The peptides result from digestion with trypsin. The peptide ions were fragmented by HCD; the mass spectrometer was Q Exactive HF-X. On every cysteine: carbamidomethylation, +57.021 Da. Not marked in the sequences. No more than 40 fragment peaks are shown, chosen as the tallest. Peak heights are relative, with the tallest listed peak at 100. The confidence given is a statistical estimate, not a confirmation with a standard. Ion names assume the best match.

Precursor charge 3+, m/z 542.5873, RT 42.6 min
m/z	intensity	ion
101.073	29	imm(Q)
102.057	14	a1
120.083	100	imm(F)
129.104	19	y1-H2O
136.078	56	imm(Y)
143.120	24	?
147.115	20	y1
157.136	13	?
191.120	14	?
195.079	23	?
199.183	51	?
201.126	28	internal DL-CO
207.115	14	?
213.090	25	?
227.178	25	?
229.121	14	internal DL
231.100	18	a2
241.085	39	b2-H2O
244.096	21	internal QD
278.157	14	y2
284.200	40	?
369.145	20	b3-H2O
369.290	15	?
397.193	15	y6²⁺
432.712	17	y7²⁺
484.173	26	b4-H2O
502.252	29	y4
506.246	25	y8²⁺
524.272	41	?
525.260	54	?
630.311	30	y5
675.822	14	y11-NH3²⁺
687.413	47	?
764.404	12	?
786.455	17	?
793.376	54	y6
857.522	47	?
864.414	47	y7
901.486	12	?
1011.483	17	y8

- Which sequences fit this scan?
  EEQDLFAYQSHMK (prob. 99%)

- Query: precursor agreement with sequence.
  The computed m/z is 542.5803; the error is therefore +12.8 ppm.

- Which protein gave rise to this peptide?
  acetyl-CoA C-acetyltransferase (RAK27_11095, A0AAW9K0D9, Carnobacterium maltaromaticum), residues 173 to 185.

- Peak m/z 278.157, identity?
  The ion y2 accounts for m/z 278.157: the last 2 residues (MK), charge 1+.

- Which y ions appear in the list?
  y1, y2, y4, y5, y6, y7 and y8.